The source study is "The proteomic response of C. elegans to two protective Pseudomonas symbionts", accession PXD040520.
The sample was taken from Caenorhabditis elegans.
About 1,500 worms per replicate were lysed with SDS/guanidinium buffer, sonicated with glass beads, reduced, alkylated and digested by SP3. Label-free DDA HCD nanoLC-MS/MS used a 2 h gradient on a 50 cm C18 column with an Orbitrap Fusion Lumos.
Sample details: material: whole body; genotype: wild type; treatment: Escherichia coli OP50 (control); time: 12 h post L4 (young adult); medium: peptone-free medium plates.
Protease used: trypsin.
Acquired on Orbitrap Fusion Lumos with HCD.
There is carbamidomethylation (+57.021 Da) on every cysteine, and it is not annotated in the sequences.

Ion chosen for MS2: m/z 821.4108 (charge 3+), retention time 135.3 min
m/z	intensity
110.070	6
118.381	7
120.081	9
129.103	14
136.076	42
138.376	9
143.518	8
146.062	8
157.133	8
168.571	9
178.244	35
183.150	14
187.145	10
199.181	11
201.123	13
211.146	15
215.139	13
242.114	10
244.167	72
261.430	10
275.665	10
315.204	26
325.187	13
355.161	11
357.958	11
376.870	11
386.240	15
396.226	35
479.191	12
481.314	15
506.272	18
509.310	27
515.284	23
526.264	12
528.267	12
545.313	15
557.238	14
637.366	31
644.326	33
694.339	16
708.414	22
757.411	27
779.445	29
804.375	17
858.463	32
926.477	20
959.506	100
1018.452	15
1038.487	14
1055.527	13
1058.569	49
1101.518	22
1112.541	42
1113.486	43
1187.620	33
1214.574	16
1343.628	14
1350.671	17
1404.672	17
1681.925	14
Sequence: PINALQAAM[Oxidation]EGYEVTTLEEAAPK
P(correct): 99%
Calculated mass: 2461.2047 Da; Explained intensity: 65%; Bond coverage: 20 of 22; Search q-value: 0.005; From protein: Adenosylhomocysteinase (ahcy-1, P27604); Residues: 248-270; Observed mass: 2461.211 Da; Stretches of unproven order: P1-I2, P22-K23
Peak labels: y_9 = 959.506 | y_2 = 244.167 | y_10 = 1058.569 | b_11 = 1112.541 | imm Y = 136.076 | b_4 = 396.226 | y_6 = 644.326 | y_11 = 1187.620 | y_8 = 858.463 | b_6 = 637.366 | b_8 = 779.445 | b_5 = 509.310 | y_7 = 757.411 | y_3 = 315.204 | y_5 = 515.284 | b_7 = 708.414 | b_9 = 926.477 | y_12 = 1350.671 | a_5 = 481.314 | y_4 = 386.240 | b_2 = 211.146 | a_2 = 183.150 | b_10-NH3 = 1038.487 | y_1-H2O = 129.103 | b_3 = 325.187 | internal TL = 215.139 | internal VT = 201.123 | b_10 = 1055.527 | internal TL-CO = 187.145